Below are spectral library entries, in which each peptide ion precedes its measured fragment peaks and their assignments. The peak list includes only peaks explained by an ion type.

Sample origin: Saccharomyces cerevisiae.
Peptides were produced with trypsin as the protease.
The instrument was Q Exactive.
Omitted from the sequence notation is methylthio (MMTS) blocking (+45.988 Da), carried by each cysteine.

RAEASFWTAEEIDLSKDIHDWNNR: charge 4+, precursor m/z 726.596
201.086 | 17 = int. AE
201.123 | 12 = int. LS
229.117 | 6 = int. ID
259.092 | 7 = int. EE
302.132 | 11 = int. TAE
403.204 | 5 = y3
421.187 | 14 = y6(2+)
466.221 | 10 = b8-H2O(2+)
477.729 | 16 = y7(2+)
497.246 | 11 = b5-H2O
501.741 | 14 = b9-H2O(2+)
515.254 | 31 = b5
575.278 | 15 = b10(2+)
589.284 | 43 = y4
599.284 | 13 = y9(2+)
634.327 | 28 = a6
642.805 | 18 = y10(2+)
662.323 | 100 = b6
699.350 | 22 = y11(2+)
704.307 | 52 = y5
756.862 | 31 = y12(2+)
813.407 | 22 = y13(2+)
841.370 | 40 = y6
848.404 | 58 = b7
877.927 | 15 = y14(2+)
878.427 | 21 = y14(2+) iso1
931.440 | 30 = b8-H2O
942.444 | 16 = y15(2+)
942.950 | 22 = y15(2+) iso1
949.458 | 19 = b8
954.453 | 24 = y7
968.961 | 5 = y16-H2O(2+)
975.474 | 5 = b17(2+)
977.956 | 21 = y16(2+)
978.465 | 28 = y16(2+) iso1
1020.490 | 24 = b9
1028.485 | 38 = y17(2+)
1069.480 | 31 = y8
1121.526 | 6 = y18(2+)
1197.577 | 11 = y9
1278.575 | 14 = b11
1284.595 | 19 = y10
1512.713 | 5 = y12
Certainty: 0.99

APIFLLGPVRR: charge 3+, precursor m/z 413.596
86.097 | 100 = imm L/I
120.080 | 55 = imm F
141.102 | 39 = a2
169.096 | 26 = b2
175.119 | 23 = y1
183.149 | 59 = int. PI-CO
199.180 | 24 = int. LL-CO
211.144 | 15 = int. PI
227.175 | 4 = int. LL
233.164 | 24 = int. IF-CO
261.159 | 26 = int. IF
264.173 | 3 = y4(2+)
292.683 | 4 = y5(2+)
349.226 | 11 = y6(2+)
358.212 | 3 = int. PIF
374.243 | 4 = int. IFL
405.767 | 26 = y7(2+)
479.301 | 99 = y8(2+)
535.842 | 60 = y9(2+)
567.335 | 18 = y5-NH3
584.364 | 25 = y5
697.445 | 9 = y6
793.502 | 5 = y7-NH3
940.571 | 4 = y8-NH3
Certainty: 0.99